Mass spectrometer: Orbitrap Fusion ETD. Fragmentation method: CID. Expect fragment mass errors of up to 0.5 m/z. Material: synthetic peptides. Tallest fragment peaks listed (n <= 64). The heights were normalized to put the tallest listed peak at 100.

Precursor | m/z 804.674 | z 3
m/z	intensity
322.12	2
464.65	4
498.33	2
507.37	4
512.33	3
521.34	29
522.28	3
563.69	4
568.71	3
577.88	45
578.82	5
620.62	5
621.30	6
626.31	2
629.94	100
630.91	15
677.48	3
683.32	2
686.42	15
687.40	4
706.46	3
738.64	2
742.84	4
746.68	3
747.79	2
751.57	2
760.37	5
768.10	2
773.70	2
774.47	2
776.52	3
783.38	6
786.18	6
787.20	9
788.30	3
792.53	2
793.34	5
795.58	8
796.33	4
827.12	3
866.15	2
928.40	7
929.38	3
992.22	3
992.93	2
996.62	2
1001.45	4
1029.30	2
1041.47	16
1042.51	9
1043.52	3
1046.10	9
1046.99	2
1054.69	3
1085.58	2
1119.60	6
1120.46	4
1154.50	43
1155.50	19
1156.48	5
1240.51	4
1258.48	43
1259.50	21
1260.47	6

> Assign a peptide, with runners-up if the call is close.
M(+15.99)DSHSGEPALLPC(+57.02)GTC(+57.02)DM(+15.99)VFR (prob. 0.99)

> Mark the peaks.
m/z 464.65: b_9++
m/z 521.34: b_10++
m/z 577.88: b_11++
m/z 626.31: b_12++
m/z 629.94: y_10++
m/z 683.32: y_5
m/z 686.42: y_11++
m/z 706.46: b_13++
m/z 742.84: y_12++
m/z 760.37: b_7
m/z 928.40: b_9
m/z 929.38: b_9 isotope
m/z 1001.45: y_8
m/z 1041.47: b_10
m/z 1042.51: b_10 isotope
m/z 1046.10: b_19++
m/z 1119.60: b_20++
m/z 1154.50: b_11
m/z 1155.50: b_11 isotope
m/z 1240.51: y_10-H2O
m/z 1258.48: y_10
m/z 1259.50: y_10 isotope

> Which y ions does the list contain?
y5, y8, y10, y11 and y12.

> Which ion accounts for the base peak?
m/z 629.94 represents y_10++, namely the last 10 residues (PCGTCDMVFR), charge 2+.

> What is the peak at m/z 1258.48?
m/z 1258.48 is due to y_10, that is, the last 10 residues (PCGTCDMVFR), charge 1+.

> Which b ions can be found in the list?
b7, b9, b10, b11, b12, b13, b19 and b20.